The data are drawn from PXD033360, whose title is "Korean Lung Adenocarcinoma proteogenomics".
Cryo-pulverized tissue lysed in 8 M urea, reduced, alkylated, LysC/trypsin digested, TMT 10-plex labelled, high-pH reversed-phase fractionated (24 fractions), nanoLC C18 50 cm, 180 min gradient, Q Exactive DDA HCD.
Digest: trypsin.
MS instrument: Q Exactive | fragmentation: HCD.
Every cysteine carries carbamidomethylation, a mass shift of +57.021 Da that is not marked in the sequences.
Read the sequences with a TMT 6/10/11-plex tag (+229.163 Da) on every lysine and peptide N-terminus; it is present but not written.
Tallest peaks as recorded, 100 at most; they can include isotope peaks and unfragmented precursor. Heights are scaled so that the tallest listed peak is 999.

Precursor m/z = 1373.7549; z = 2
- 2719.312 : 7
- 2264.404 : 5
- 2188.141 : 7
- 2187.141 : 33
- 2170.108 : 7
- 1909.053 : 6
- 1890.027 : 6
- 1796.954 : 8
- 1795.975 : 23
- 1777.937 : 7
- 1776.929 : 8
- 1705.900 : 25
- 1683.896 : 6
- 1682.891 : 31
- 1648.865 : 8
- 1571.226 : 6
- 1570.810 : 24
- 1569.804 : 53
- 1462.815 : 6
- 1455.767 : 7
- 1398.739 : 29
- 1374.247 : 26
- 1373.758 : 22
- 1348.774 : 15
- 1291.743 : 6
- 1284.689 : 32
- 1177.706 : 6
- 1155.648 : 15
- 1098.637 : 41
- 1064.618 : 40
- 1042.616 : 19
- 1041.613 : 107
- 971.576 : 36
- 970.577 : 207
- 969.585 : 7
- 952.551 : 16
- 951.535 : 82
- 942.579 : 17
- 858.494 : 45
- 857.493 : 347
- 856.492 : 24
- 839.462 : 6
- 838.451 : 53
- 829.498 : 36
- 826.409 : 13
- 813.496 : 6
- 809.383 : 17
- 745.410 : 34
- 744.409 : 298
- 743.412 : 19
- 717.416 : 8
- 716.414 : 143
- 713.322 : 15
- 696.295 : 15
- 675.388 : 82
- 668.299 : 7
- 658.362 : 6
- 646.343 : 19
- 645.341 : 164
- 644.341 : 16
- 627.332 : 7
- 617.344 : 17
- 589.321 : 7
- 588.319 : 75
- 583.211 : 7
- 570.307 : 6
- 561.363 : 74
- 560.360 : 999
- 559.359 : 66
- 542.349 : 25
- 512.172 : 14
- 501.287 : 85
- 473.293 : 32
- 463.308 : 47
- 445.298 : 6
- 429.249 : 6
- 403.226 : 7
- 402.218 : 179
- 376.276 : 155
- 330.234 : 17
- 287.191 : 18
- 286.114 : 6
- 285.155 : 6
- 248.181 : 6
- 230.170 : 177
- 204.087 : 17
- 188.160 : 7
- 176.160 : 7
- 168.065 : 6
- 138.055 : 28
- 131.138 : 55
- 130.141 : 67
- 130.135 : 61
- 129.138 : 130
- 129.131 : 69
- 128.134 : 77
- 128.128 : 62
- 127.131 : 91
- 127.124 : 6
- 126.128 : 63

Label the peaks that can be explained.
376.276	y1 +K
463.308	y2 +S
560.360	y3 +P
675.388	y4 +D
838.451	y5 +Y
951.535	y6 +L
1064.618	y7 +I
1177.706	y8 +I
1291.743	y9 +N
1348.774	y10 +G
1462.815	y11 +N
1648.865	y13 +GE
1705.900	y14 +G
1776.929	y15 +A
1890.027	y16 +I
287.191	b1 +G
402.218	b2 +D
501.287	b3 +V
588.319	b4 +S
645.341	b5 +G
744.409	b6 +V
857.493	b7 +L
970.577	b8 +I
1041.613	b9 +A
1098.637	b10 +G
1155.648	b11 +G
1284.689	b12 +E
1398.739	b13 +N
1455.767	b14 +G
1569.804	b15 +N
1682.891	b16 +I
1795.975	b17 +I
1909.053	b18 +L
2187.141	b20 +YD
445.298	y2-H2O
542.349	y3-H2O
658.362	y4-NH3
570.307	b4-H2O
627.332	b5-H2O
2170.108	b20-NH3
473.293	a3
617.344	a5
716.414	a6
829.498	a7
942.579	a8
1373.758	p++
285.155	int(GNI)
286.114	int(NGN)
230.170	tag ion
126.128	tag reporter
127.124	tag reporter
127.131	tag reporter
128.128	tag reporter
128.134	tag reporter
129.131	tag reporter
129.138	tag reporter
130.135	tag reporter
130.141	tag reporter
131.138	tag reporter
561.363	y3 isotope
589.321	b4 isotope
646.343	b5 isotope
717.416	a6 isotope
745.410	b6 isotope
839.462	y5 isotope
858.494	b7 isotope
971.576	b8 isotope
1042.616	b9 isotope
1570.810	b15 isotope
1683.896	b16 isotope
1777.937	y15 isotope
2188.141	b20 isotope

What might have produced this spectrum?
GDVSGVLIAGGENGNIILYDPSK
Conf.: confident, 99%

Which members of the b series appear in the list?
b1, b2, b3, b4, b5, b6, b7, b8, b9, b10, b11, b12, b13, b14, b15, b16, b17, b18 and b20.

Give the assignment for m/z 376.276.
The annotation at m/z 376.276 is y1, which stands for the last residue (K), charge 1+.